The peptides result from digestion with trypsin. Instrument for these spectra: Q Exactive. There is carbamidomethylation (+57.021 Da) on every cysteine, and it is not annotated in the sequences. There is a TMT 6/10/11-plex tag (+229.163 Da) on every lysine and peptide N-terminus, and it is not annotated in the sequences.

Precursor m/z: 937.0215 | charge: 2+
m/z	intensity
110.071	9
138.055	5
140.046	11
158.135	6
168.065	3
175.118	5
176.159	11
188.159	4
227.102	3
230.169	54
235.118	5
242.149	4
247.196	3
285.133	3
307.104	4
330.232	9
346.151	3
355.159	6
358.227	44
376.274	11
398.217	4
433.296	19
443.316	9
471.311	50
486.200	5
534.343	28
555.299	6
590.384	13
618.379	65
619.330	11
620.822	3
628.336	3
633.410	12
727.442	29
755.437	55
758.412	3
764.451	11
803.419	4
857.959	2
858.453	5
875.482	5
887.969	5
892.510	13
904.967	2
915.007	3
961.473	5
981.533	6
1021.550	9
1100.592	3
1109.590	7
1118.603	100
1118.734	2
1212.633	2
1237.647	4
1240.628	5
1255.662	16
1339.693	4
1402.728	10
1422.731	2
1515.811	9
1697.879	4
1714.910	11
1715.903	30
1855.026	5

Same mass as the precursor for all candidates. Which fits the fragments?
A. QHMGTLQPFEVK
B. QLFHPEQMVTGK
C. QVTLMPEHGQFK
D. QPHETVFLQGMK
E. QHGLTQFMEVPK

Option B. b and y ions with a match: 4 for A, 23 for B, 4 for C, 4 for D and 4 for E.

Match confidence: very strong, 99%
Peak labels: 110.071 -> imm. H, 227.102 -> internal PE, 230.169 -> tag ion, 235.118 -> internal HP, 285.133 -> internal FH, 330.232 -> a1, 355.159 -> internal PEQ, 358.227 -> b1, 376.274 -> y1, 398.217 -> internal LFH, 433.296 -> y2, 443.316 -> a2, 471.311 -> b2, 486.200 -> internal PEQM, 534.343 -> y3, 555.299 -> b7++, 590.384 -> a3, 618.379 -> b3, 619.330 -> y9-H2O++, 620.822 -> b8++, 628.336 -> y9++, 633.410 -> y4, 727.442 -> a4, 755.437 -> b4, 758.412 -> y11++, 764.451 -> y5, 875.482 -> y6-NH3, 892.510 -> y6, 981.533 -> b6, 1021.550 -> y7, 1100.592 -> y8-H2O, 1109.590 -> b7, 1118.603 -> y8, 1212.633 -> a8, 1237.647 -> y9-H2O, 1240.628 -> b8, 1255.662 -> y9, 1339.693 -> b9, 1402.728 -> y10, 1422.731 -> b10-H2O, 1515.811 -> y11